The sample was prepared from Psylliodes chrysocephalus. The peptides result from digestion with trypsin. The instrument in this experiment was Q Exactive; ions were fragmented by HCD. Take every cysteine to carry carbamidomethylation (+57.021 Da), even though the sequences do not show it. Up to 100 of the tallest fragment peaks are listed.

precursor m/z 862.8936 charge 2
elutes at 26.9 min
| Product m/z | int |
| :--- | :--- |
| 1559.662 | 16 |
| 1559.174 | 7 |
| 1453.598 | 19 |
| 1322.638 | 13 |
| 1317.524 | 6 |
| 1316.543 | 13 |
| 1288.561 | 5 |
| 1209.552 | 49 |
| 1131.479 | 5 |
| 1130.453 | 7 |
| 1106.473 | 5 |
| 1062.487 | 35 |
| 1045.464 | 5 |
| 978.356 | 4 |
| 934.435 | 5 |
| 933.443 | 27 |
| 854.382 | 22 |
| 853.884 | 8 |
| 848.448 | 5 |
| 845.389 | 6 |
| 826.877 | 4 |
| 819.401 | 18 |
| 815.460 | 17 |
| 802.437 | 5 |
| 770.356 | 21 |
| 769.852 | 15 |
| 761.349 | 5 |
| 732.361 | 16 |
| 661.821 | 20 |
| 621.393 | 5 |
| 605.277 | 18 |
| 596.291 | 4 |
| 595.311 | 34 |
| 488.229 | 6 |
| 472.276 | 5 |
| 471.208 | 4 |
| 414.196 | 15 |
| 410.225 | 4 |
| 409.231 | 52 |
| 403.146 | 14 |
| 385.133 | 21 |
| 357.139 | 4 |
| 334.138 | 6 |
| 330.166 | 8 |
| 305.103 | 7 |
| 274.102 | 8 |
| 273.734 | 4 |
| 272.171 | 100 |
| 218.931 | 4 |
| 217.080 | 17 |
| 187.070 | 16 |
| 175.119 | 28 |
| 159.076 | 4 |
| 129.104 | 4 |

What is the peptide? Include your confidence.
GESELFENSHWHPR
Certainty: 99%

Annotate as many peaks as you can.
y2 (272.17), y3 (409.23), y9 (1209.55), y8 (1062.49), y4 (595.31), y1 (175.12), y7 (933.44), precursor-NH3^2+ (854.38), y12^2+ M+1 (770.36), b4-H2O (385.13), y10^2+ (661.82), b12 (1453.60), y9^2+ (605.28), y6 (819.40), internal ES (217.08), y5 (732.36), b2 (187.07), y12^2+ (769.85), b4 (403.15), b11 (1316.54), y10 (1322.64), internal SEL (330.17), precursor-H2O^2+ (853.88), b3 (274.10), b10 (1130.45), y8-NH3 (1045.46), y12-NH3^2+ (761.35), a11 (1288.56), a2 (159.08)

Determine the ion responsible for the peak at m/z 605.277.
You are looking at y9^2+ at m/z 605.277, which corresponds to the last 9 residues (FENSHWHPR), charge 2+.

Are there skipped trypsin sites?
None.